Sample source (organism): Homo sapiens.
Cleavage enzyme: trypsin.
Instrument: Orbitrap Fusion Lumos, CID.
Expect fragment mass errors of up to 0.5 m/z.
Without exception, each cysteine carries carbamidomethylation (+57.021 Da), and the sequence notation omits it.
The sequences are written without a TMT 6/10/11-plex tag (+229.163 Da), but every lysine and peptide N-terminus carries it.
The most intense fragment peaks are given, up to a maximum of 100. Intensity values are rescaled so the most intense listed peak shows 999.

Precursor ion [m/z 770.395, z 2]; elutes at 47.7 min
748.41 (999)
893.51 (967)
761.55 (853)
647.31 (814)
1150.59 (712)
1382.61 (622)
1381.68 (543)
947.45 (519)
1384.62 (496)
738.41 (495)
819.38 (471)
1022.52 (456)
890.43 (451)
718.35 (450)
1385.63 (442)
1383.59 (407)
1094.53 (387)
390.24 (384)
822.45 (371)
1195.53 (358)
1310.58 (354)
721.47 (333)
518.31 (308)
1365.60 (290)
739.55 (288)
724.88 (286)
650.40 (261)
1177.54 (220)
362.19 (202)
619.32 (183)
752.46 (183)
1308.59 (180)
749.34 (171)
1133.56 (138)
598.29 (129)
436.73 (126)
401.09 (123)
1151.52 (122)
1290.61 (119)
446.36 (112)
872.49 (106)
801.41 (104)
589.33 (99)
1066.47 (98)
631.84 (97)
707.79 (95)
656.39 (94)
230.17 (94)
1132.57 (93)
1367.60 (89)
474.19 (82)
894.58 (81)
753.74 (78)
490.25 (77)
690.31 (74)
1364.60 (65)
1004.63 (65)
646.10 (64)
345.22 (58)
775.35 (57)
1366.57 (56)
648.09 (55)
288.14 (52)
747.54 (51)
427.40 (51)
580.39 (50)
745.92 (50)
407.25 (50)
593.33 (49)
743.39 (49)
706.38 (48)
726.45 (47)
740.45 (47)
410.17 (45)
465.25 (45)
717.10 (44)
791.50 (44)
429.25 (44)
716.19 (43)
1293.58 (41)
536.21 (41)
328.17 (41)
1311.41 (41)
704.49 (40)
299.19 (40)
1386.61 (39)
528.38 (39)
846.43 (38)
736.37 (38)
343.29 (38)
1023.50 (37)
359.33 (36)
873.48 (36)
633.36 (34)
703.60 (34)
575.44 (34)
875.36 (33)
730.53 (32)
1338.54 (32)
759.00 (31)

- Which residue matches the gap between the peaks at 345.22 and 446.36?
  Here the gap is 101.14, a match for threonine (T) with its residue mass of 101.05.

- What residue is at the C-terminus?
  That is arginine (R).

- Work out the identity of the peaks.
  y3 +IGR 345.22, y4 +T 446.36, y5 +F 593.33, y6 +G 650.40, y7 +A 721.47, y8 +T 822.45, y9 +A 893.51, y10 +E 1022.52, y11 +Q 1150.59, b1 +C 390.24, b2 +Q 518.31, b3 +E 647.31, b4 +A 718.35, b5 +T 819.38, b6 +A 890.43, b7 +G 947.45, b8 +F 1094.53, b9 +T 1195.53, b10 +I 1308.59, b11 +G 1365.60, y3-NH3 328.17, y4-NH3 429.25, y6-NH3 633.36, y11-H2O 1132.57, y11-NH3 1133.56, b5-H2O 801.41, b6-H2O 872.49, b9-H2O 1177.54, b10-H2O 1290.61, a1 362.19, a2 490.25, a3 619.32, a4 690.31, a5 791.50, a8 1066.47, precursor-H2O^2 761.55, y9 13C 894.58, y10 13C 1023.50, y11 13C 1151.52, b11 13C 1366.57

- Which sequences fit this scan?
  * CQEATAGFTIGR (0.99)